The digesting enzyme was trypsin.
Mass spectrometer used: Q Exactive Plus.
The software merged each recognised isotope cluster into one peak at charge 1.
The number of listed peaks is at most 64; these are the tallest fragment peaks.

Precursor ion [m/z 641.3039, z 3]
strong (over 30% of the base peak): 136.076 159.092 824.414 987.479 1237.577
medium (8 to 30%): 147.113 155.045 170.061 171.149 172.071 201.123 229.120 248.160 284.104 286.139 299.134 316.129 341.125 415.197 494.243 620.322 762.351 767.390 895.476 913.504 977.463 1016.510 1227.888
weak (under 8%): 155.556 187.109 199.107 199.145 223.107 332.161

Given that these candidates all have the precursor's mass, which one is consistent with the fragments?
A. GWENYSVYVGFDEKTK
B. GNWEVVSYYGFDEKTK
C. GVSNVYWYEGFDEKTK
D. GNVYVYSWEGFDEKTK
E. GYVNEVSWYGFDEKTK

The answer is B. Matching the b and y ions to the spectrum gives 5 for A, 9 for B, 5 for C, 6 for D and 7 for E.

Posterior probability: 99%
Labelled peaks: [(136.076, "imm(Y)"), (147.113, "y1+"), (155.045, "b2-NH3+"), (159.092, "imm(W)"), (171.149, "internal VV-CO"), (172.071, "b2+"), (187.109, "internal VS"), (199.145, "internal VV"), (201.123, "internal EV-CO"), (229.120, "internal EV"), (248.160, "y2+"), (316.129, "internal WE"), (341.125, "b3-NH3+"), (415.197, "internal WEV"), (494.243, "y8++"), (620.322, "y5+"), (767.390, "y6+"), (824.414, "y7+"), (987.479, "y8+"), (1237.577, "y10+")]